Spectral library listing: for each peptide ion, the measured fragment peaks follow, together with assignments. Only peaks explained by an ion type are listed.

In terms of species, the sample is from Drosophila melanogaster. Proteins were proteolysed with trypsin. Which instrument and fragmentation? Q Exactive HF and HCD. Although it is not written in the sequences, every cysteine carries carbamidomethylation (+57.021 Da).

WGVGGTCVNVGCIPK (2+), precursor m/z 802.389
1417.69[57] = y14
1261.60[409] = y12
1204.57[163] = y11
1147.55[63] = y10
1046.50[227] = y9
1013.44[42] = b10-NH3
931.42[32] = b9
914.37[48] = b9-NH3
886.48[145] = y8
793.88[60] = prec-NH3 2+
787.42[322] = y7
673.37[143] = y6
574.30[363] = y5
517.27[50] = y4
374.15[33] = internal CVN
357.25[60] = y3
343.18[64] = b3
244.17[1000] = y2
244.11[971] = b2
226.15[160] = y2-H2O
216.10[48] = internal GGT
214.12[38] = internal VN
159.09[456] = W immonium
147.11[169] = y1
130.09[50] = y1-NH3
129.10[268] = y1-H2O
Confidence: high